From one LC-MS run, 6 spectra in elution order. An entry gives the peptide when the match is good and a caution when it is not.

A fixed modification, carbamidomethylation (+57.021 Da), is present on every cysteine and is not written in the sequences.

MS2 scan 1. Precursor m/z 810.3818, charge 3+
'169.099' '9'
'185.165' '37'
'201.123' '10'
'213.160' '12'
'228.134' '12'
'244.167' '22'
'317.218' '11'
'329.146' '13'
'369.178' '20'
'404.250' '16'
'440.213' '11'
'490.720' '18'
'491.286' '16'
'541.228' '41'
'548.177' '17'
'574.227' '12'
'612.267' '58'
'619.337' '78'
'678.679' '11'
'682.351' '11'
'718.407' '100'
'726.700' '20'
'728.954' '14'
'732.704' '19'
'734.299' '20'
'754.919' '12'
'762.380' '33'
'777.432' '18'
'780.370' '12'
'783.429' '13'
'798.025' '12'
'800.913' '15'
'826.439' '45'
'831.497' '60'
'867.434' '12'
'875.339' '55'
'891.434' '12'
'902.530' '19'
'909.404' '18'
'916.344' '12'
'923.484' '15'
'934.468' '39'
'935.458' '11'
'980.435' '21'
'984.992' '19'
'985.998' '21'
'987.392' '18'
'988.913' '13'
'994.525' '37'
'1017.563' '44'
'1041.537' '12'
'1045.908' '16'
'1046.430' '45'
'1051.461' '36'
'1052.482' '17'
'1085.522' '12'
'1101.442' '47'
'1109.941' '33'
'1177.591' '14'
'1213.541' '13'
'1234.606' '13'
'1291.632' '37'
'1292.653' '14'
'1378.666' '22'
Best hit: DAGPAEAPAEAASGGCDALVQSSAVK - 99%
Modified residues: only the fixed ones
Mass error: +2.4 ppm
Protein match: Zinc finger protein 710 (ZNF710, Q8N1W2)
Order not shown by the fragments: D1-E6, P8-E10, A24-K26
Annotation:
'169.099' '9' (n/a)
'185.165' '37' (n/a)
'201.123' '10' (n/a)
'213.160' '12' (n/a)
'228.134' '12' (n/a)
'244.167' '22' (n/a)
'317.218' '11' (y3)
'329.146' '13' (n/a)
'369.178' '20' (int PAEA)
'404.250' '16' (y4)
'440.213' '11' (int PAEAA)
'490.720' '18' (n/a)
'491.286' '16' (y5)
'541.228' '41' (b6)
'548.177' '17' (n/a)
'574.227' '12' (n/a)
'612.267' '58' (b7)
'619.337' '78' (y6)
'678.679' '11' (n/a)
'682.351' '11' (n/a)
'718.407' '100' (y7)
'726.700' '20' (n/a)
'728.954' '14' (n/a)
'732.704' '19' (n/a)
'734.299' '20' (n/a)
'754.919' '12' (n/a)
'762.380' '33' (n/a)
'777.432' '18' (n/a)
'780.370' '12' (n/a)
'783.429' '13' (n/a)
'798.025' '12' (n/a)
'800.913' '15' (n/a)
'826.439' '45' (n/a)
'831.497' '60' (y8)
'867.434' '12' (n/a)
'875.339' '55' (n/a)
'891.434' '12' (n/a)
'902.530' '19' (y9)
'909.404' '18' (b10)
'916.344' '12' (n/a)
'923.484' '15' (n/a)
'934.468' '39' (n/a)
'935.458' '11' (n/a)
'980.435' '21' (b11)
'984.992' '19' (n/a)
'985.998' '21' (n/a)
'987.392' '18' (n/a)
'988.913' '13' (n/a)
'994.525' '37' (n/a)
'1017.563' '44' (y10)
'1041.537' '12' (n/a)
'1045.908' '16' (n/a)
'1046.430' '45' (n/a)
'1051.461' '36' (b12)
'1052.482' '17' (n/a)
'1085.522' '12' (n/a)
'1101.442' '47' (n/a)
'1109.941' '33' (n/a)
'1177.591' '14' (y11)
'1213.541' '13' (n/a)
'1234.606' '13' (y12)
'1291.632' '37' (y13)
'1292.653' '14' (n/a)
'1378.666' '22' (y14)

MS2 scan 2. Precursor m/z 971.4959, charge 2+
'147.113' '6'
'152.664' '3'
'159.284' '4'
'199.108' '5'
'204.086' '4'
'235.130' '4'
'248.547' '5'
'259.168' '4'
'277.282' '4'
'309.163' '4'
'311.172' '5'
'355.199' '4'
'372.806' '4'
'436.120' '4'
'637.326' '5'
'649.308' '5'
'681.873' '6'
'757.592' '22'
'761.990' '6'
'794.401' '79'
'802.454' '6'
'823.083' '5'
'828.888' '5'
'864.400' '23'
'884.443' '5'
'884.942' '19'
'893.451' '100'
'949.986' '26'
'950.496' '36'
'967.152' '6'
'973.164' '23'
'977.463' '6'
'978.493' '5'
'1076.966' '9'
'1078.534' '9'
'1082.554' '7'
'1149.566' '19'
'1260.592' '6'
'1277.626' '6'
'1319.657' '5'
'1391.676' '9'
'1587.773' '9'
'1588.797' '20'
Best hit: [Carbamyl]-LPTPVNQATLSQTQGSEK - 99%
Modified residues: carbamylation on the N-terminus
Mass error: -1.6 ppm
Protein match: Transcriptional regulator Kaiso (ZBTB33, Q86T24)
Order not shown by the fragments: P2-T3, P4-V5, T9-L10, S11-Q12, T13-E17
Annotation:
'147.113' '6' (y1)
'152.664' '3' (n/a)
'159.284' '4' (n/a)
'199.108' '5' (int PT)
'204.086' '4' (n/a)
'235.130' '4' (n/a)
'248.547' '5' (n/a)
'259.168' '4' (n/a)
'277.282' '4' (n/a)
'309.163' '4' (n/a)
'311.172' '5' (int PVN)
'355.199' '4' (b3)
'372.806' '4' (n/a)
'436.120' '4' (n/a)
'637.326' '5' (int PTPVNQ)
'649.308' '5' (y6)
'681.873' '6' (n/a)
'757.592' '22' (n/a)
'761.990' '6' (n/a)
'794.401' '79' (y15++)
'802.454' '6' (n/a)
'823.083' '5' (n/a)
'828.888' '5' (n/a)
'864.400' '23' (y8)
'884.443' '5' (y17-H2O++)
'884.942' '19' (y17-NH3++)
'893.451' '100' (y17++)
'949.986' '26' (n/a)
'950.496' '36' (n/a)
'967.152' '6' (n/a)
'973.164' '23' (n/a)
'977.463' '6' (n/a)
'978.493' '5' (n/a)
'1076.966' '9' (n/a)
'1078.534' '9' (y10)
'1082.554' '7' (n/a)
'1149.566' '19' (y11)
'1260.592' '6' (y12-NH3)
'1277.626' '6' (y12)
'1319.657' '5' (n/a)
'1391.676' '9' (y13)
'1587.773' '9' (y15)
'1588.797' '20' (n/a)

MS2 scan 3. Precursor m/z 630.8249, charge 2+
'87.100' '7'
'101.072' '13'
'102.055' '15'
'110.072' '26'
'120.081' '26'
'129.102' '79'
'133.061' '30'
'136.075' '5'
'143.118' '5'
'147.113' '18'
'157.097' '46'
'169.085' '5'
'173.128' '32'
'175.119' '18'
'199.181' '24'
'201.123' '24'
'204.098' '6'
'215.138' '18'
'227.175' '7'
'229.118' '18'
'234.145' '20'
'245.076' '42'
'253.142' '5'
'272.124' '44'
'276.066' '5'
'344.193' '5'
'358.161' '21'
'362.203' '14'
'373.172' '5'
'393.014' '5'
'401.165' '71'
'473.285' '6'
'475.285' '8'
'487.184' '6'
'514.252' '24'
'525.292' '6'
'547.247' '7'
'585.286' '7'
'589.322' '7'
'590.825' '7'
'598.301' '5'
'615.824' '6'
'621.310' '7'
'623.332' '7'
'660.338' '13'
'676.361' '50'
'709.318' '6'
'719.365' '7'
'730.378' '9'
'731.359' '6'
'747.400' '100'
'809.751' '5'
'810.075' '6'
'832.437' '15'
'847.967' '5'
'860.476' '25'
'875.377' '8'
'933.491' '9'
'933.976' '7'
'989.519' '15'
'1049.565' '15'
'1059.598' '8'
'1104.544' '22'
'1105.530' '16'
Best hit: [Carbamyl]-IDEIASNLQSK - 99%
Modified residues: carbamylation on the N-terminus
Mass error: -0.4 ppm
Protein match: Zinc finger protein 462 (ZNF462, Q96JM2)
Order not shown by the fragments: none
Annotation:
'87.100' '7' (n/a)
'101.072' '13' (Imm-Q)
'102.055' '15' (Imm-E)
'110.072' '26' (n/a)
'120.081' '26' (n/a)
'129.102' '79' (a1)
'133.061' '30' (n/a)
'136.075' '5' (n/a)
'143.118' '5' (n/a)
'147.113' '18' (y1)
'157.097' '46' (b1)
'169.085' '5' (n/a)
'173.128' '32' (n/a)
'175.119' '18' (n/a)
'199.181' '24' (n/a)
'201.123' '24' (n/a)
'204.098' '6' (n/a)
'215.138' '18' (n/a)
'227.175' '7' (n/a)
'229.118' '18' (n/a)
'234.145' '20' (y2)
'245.076' '42' (int DE)
'253.142' '5' (n/a)
'272.124' '44' (b2)
'276.066' '5' (n/a)
'344.193' '5' (y3-H2O)
'358.161' '21' (int DEI)
'362.203' '14' (y3)
'373.172' '5' (a3)
'393.014' '5' (n/a)
'401.165' '71' (b3)
'473.285' '6' (n/a)
'475.285' '8' (y4)
'487.184' '6' (n/a)
'514.252' '24' (b4)
'525.292' '6' (n/a)
'547.247' '7' (n/a)
'585.286' '7' (b5)
'589.322' '7' (y5)
'590.825' '7' (n/a)
'598.301' '5' (n/a)
'615.824' '6' (n/a)
'621.310' '7' (n/a)
'623.332' '7' (n/a)
'660.338' '13' (n/a)
'676.361' '50' (y6)
'709.318' '6' (n/a)
'719.365' '7' (n/a)
'730.378' '9' (y7-NH3)
'731.359' '6' (n/a)
'747.400' '100' (y7)
'809.751' '5' (n/a)
'810.075' '6' (n/a)
'832.437' '15' (n/a)
'847.967' '5' (n/a)
'860.476' '25' (y8)
'875.377' '8' (n/a)
'933.491' '9' (n/a)
'933.976' '7' (n/a)
'989.519' '15' (y9)
'1049.565' '15' (n/a)
'1059.598' '8' (n/a)
'1104.544' '22' (y10)
'1105.530' '16' (n/a)

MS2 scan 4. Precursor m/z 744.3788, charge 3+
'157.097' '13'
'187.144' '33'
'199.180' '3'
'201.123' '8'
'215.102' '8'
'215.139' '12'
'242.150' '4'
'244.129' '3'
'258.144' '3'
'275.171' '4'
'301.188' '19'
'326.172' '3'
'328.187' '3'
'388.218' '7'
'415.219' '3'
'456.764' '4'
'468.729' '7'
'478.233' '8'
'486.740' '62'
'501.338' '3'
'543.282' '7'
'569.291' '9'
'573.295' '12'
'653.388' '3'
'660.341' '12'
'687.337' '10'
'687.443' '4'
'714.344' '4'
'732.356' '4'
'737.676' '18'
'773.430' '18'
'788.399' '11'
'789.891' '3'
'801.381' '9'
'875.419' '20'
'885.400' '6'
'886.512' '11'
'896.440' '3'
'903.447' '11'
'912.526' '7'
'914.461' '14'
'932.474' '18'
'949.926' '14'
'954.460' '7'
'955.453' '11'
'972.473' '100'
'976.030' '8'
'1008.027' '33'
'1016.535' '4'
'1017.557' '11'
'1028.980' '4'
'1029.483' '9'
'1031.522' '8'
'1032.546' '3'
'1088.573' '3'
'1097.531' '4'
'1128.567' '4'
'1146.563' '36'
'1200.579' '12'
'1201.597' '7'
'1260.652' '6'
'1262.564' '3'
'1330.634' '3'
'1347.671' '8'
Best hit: VGSPLDYSLVDLPSTNGQSPGK - 99%
Modified residues: none
Mass error: +1.3 ppm
Protein match: Remodeling and spacing factor 1 (RSF1, Q96T23)
Order not shown by the fragments: V1-G2, P4-D6, S8-L9, S14-T15, G17-Q18, P20-K22
Annotation:
'157.097' '13' (b2)
'187.144' '33' (n/a)
'199.180' '3' (n/a)
'201.123' '8' (int SL)
'215.102' '8' (int VD)
'215.139' '12' (n/a)
'242.150' '4' (n/a)
'244.129' '3' (b3)
'258.144' '3' (n/a)
'275.171' '4' (n/a)
'301.188' '19' (y3)
'326.172' '3' (int PLD)
'328.187' '3' (int LVD)
'388.218' '7' (y4)
'415.219' '3' (int SLVD)
'456.764' '4' (n/a)
'468.729' '7' (n/a)
'478.233' '8' (y10-NH3++)
'486.740' '62' (y10++)
'501.338' '3' (n/a)
'543.282' '7' (y11++)
'569.291' '9' (b6)
'573.295' '12' (y6)
'653.388' '3' (n/a)
'660.341' '12' (n/a)
'687.337' '10' (y7)
'687.443' '4' (n/a)
'714.344' '4' (b7-H2O)
'732.356' '4' (b7)
'737.676' '18' (n/a)
'773.430' '18' (n/a)
'788.399' '11' (n/a)
'789.891' '3' (n/a)
'801.381' '9' (b8-H2O)
'875.419' '20' (y9)
'885.400' '6' (n/a)
'886.512' '11' (n/a)
'896.440' '3' (n/a)
'903.447' '11' (n/a)
'912.526' '7' (n/a)
'914.461' '14' (b9-H2O)
'932.474' '18' (b9)
'949.926' '14' (n/a)
'954.460' '7' (y10-H2O)
'955.453' '11' (y10-NH3)
'972.473' '100' (y10)
'976.030' '8' (n/a)
'1008.027' '33' (n/a)
'1016.535' '4' (n/a)
'1017.557' '11' (n/a)
'1028.980' '4' (n/a)
'1029.483' '9' (n/a)
'1031.522' '8' (n/a)
'1032.546' '3' (n/a)
'1088.573' '3' (n/a)
'1097.531' '4' (n/a)
'1128.567' '4' (b11-H2O)
'1146.563' '36' (b11)
'1200.579' '12' (y12)
'1201.597' '7' (n/a)
'1260.652' '6' (n/a)
'1262.564' '3' (n/a)
'1330.634' '3' (n/a)
'1347.671' '8' (n/a)

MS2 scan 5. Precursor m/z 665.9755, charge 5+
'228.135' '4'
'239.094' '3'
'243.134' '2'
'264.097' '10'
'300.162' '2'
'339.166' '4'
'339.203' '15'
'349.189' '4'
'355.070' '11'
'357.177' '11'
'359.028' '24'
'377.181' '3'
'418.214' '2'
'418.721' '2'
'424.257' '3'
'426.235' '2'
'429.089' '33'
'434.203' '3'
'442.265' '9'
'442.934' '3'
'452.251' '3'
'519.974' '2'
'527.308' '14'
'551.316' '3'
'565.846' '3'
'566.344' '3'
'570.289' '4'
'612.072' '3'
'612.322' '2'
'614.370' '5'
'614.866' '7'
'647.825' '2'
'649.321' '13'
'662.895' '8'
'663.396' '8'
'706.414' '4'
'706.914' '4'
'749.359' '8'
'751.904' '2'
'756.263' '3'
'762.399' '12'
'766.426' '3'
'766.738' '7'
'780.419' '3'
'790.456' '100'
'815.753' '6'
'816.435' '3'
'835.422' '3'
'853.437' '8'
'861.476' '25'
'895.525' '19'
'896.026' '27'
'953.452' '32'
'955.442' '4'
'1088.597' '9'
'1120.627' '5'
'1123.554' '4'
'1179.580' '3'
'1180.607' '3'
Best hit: ILEGPQQSLSGSPLQPIPASPPPQIPPGLRPR selected as M+1 - 60%
Annotation:
'228.135' '4' (n/a)
'239.094' '3' (n/a)
'243.134' '2' (n/a)
'264.097' '10' (n/a)
'300.162' '2' (n/a)
'339.166' '4' (n/a)
'339.203' '15' (int PLQ)
'349.189' '4' (n/a)
'355.070' '11' (n/a)
'357.177' '11' (n/a)
'359.028' '24' (n/a)
'377.181' '3' (n/a)
'418.214' '2' (n/a)
'418.721' '2' (n/a)
'424.257' '3' (n/a)
'426.235' '2' (int SPLQ)
'429.089' '33' (n/a)
'434.203' '3' (n/a)
'442.265' '9' (y12+++)
'442.934' '3' (n/a)
'452.251' '3' (n/a)
'519.974' '2' (n/a)
'527.308' '14' (y15+++)
'551.316' '3' (n/a)
'565.846' '3' (y10++)
'566.344' '3' (y10++ iso1)
'570.289' '4' (n/a)
'612.072' '3' (n/a)
'612.322' '2' (n/a)
'614.370' '5' (y11++)
'614.866' '7' (y11++ iso1)
'647.825' '2' (n/a)
'649.321' '13' (n/a)
'662.895' '8' (y12++)
'663.396' '8' (y12++ iso1)
'706.414' '4' (y13++)
'706.914' '4' (y13++ iso1)
'749.359' '8' (n/a)
'751.904' '2' (n/a)
'756.263' '3' (n/a)
'762.399' '12' (n/a)
'766.426' '3' (n/a)
'766.738' '7' (n/a)
'780.419' '3' (n/a)
'790.456' '100' (y15++)
'815.753' '6' (n/a)
'816.435' '3' (n/a)
'835.422' '3' (b8-H2O)
'853.437' '8' (b8)
'861.476' '25' (n/a)
'895.525' '19' (y17++)
'896.026' '27' (y17++ iso1)
'953.452' '32' (n/a)
'955.442' '4' (n/a)
'1088.597' '9' (n/a)
'1120.627' '5' (n/a)
'1123.554' '4' (n/a)
'1179.580' '3' (n/a)
'1180.607' '3' (n/a)

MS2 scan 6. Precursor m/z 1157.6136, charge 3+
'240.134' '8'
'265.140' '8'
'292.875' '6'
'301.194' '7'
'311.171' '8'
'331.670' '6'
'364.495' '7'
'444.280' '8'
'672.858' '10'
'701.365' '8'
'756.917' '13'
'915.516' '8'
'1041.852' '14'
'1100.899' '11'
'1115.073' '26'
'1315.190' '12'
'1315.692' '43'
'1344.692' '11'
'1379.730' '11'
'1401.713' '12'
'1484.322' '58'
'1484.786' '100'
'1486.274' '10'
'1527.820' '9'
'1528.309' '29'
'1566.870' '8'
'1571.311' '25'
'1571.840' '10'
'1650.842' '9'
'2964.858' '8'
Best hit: GISASSPLQTSLVRPAGLADFGPSSASSPLSSPLSK selected as M+1 - 55% / GISASSPLQ[Deamidated]TSLVRPAGLADFGPSSASSPLSSPLSK - 30%
Deamidation and a 13C precursor both add about 1 Da.
Protein match: Chromatin-remodeling ATPase INO80 (INO80, Q9ULG1)
Annotation under the best match:
'240.134' '8' (b3-H2O)
'265.140' '8' (n/a)
'292.875' '6' (n/a)
'301.194' '7' (n/a)
'311.171' '8' (b4-H2O)
'331.670' '6' (n/a)
'364.495' '7' (n/a)
'444.280' '8' (y4)
'672.858' '10' (y14++)
'701.365' '8' (y15++)
'756.917' '13' (n/a)
'915.516' '8' (y9)
'1041.852' '14' (n/a)
'1100.899' '11' (n/a)
'1115.073' '26' (y23++)
'1315.190' '12' (y27++)
'1315.692' '43' (y27++ iso1)
'1344.692' '11' (y14)
'1379.730' '11' (n/a)
'1401.713' '12' (y15)
'1484.322' '58' (y30++)
'1484.786' '100' (n/a)
'1486.274' '10' (n/a)
'1527.820' '9' (y31++)
'1528.309' '29' (y31++ iso1)
'1566.870' '8' (n/a)
'1571.311' '25' (y32++)
'1571.840' '10' (n/a)
'1650.842' '9' (n/a)
'2964.858' '8' (n/a)

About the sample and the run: The sample was taken from Homo sapiens. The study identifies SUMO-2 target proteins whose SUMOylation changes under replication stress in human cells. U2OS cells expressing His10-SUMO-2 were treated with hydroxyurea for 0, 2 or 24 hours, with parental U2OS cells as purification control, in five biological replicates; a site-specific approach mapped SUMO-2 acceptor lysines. Cleaved with trypsin. Frag. method: HCD.